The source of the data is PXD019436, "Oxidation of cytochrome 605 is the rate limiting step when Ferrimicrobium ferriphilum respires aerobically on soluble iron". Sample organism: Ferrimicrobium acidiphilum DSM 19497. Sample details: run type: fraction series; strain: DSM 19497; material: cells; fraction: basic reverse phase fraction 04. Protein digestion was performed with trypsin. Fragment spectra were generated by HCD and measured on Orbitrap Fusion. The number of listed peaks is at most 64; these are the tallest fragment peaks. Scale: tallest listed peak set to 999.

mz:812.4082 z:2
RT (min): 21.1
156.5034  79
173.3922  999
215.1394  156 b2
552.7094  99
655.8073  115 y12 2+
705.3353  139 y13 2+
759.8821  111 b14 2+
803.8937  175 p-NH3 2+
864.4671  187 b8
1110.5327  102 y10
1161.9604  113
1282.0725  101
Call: TIVAEGHRPSQINDS [good]
Mods: none
Chemical formula: C67H110N22O25
Monoisotopic mass: 1622.8012 Da
Explained intensity: 41%
Backbone bonds with an ion: 5 of 14
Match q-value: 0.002
Protein: Isoprenyl transferase (FEAC_22620, A0A0D8FRS3)
Taxon: Ferrimicrobium acidiphilum
Order not fixed by the main ion series: T1-I2, A4-E5, G6-R8, P9-D14